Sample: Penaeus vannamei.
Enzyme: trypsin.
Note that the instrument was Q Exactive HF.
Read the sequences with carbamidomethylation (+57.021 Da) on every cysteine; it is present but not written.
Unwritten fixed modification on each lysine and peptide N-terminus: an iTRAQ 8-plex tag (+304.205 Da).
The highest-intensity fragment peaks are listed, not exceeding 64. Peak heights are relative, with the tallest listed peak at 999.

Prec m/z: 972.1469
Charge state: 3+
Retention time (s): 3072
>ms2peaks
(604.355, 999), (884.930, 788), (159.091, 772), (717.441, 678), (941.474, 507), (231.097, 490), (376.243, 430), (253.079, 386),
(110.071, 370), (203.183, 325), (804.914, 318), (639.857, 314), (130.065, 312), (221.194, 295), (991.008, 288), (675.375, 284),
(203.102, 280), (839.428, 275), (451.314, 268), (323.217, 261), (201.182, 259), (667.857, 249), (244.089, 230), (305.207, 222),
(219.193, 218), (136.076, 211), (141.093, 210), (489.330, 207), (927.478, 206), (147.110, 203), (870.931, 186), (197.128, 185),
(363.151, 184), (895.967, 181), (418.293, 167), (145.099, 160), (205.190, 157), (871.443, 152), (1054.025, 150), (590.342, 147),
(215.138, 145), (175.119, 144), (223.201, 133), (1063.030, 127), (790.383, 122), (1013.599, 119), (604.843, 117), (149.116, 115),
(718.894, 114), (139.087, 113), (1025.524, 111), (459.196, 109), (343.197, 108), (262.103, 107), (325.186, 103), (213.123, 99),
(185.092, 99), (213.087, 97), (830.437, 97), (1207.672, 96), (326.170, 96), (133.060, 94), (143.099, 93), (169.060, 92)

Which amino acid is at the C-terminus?
G, glycine.

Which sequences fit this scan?
AIDIPAQGHAASGDCIVSGWGALTEGG
Confidence: 0.99

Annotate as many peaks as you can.
604.355 b3; 884.930 b15++; 159.091 imm(W); 717.441 b4; 941.474 b16++; 231.097 internal TE; 110.071 imm(H); 804.914 b14++; 639.857 b10++; 991.008 b17++; 675.375 b11++; 203.102 internal TE-CO; 244.089 y3-H2O; 489.330 b2; 197.128 internal LT-H2O; 363.151 y4; 1054.025 b19-H2O++; 215.138 internal LT; 1063.030 b19++; 1013.599 b7; 718.894 b12++; 1025.524 b18-H2O++; 343.197 internal GALT; 262.103 y3; 213.087 internal TE-H2O; 1207.672 b9; 326.170 internal DIP; 133.060 y2